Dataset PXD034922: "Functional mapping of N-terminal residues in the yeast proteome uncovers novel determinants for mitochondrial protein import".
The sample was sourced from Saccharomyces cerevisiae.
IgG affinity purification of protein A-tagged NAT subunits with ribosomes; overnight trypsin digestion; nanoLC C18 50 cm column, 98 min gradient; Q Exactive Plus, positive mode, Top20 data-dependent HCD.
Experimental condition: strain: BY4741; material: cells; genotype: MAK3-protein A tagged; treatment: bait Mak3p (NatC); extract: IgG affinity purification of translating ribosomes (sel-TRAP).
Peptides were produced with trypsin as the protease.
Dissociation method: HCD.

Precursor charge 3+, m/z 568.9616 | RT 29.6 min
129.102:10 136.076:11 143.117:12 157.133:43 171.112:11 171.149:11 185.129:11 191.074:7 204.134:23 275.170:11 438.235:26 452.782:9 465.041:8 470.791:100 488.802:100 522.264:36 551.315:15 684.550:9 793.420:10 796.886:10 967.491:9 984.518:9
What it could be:
1) IANEGVHTGQFIYAGK [0.90]
Elemental formula: C77H117N21O23; Share of listed intensity explained: 34%; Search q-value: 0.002; Source protein: Large ribosomal subunit protein uL2B (RPL2B, P0CX46); Residues: 77-92; Peptide ends: one end was not made by the enzyme
Ions assigned: y1-H2O = 129.102, Imm-Y = 136.076, a2 = 157.133, b2 = 185.129, y2 = 204.134, y3 = 275.170, y4 = 438.235, y5 = 551.315, y9-NH3 = 967.491, y9 = 984.518